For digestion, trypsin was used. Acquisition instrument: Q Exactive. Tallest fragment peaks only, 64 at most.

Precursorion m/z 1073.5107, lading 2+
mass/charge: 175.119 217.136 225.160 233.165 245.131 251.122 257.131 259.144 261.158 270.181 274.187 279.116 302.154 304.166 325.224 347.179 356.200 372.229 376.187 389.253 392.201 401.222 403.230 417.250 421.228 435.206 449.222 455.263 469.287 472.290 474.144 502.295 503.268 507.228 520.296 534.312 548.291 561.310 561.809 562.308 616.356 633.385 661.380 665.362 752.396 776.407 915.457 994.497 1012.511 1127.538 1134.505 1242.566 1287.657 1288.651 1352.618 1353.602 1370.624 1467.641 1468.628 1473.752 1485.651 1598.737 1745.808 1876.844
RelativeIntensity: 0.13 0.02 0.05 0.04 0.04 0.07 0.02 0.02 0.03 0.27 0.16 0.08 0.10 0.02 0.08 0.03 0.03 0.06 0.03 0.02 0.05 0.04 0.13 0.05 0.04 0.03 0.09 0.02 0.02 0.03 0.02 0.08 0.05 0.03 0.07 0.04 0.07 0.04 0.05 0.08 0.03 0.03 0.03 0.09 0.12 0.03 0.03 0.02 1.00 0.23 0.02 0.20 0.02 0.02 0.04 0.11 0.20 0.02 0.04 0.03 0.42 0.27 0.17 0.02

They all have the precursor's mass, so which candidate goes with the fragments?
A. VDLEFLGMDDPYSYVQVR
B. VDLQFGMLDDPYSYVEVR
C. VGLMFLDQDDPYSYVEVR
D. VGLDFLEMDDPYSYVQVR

Option C: VGLMFLDQDDPYSYVEVR. Looking at matched b and y ions, we get 2 for A, 11 for B, 21 for C and 4 for D.

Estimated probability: 99%
Fragment ions: {"y1+": 175.119, "LM-CO internal": 217.136, "FL-CO internal": 233.165, "LM internal": 245.131, "MF-CO internal": 251.122, "FL internal": 261.158, "b3+": 270.181, "y2+": 274.187, "MF internal": 279.116, "GLM internal": 302.154, "FLD internal": 376.187, "LMF internal": 392.201, "b4+": 401.222, "y3+": 403.230, "GLMF internal": 449.222, "DQDD internal": 474.144, "y4+": 502.295, "MFLD internal": 507.228, "a5+": 520.296, "b5+": 548.291, "a6+": 633.385, "b6+": 661.380, "y5+": 665.362, "y6+": 752.396, "b7+": 776.407, "y7+": 915.457, "y8-H2O+": 994.497, "y8+": 1012.511, "y9+": 1127.538, "b10+": 1134.505, "y10+": 1242.566, "y11-H2O+": 1352.618, "y11-NH3+": 1353.602, "y11+": 1370.624, "y12-H2O+": 1467.641, "y12-NH3+": 1468.628, "y12+": 1485.651, "y13+": 1598.737, "y14+": 1745.808, "y15+": 1876.844}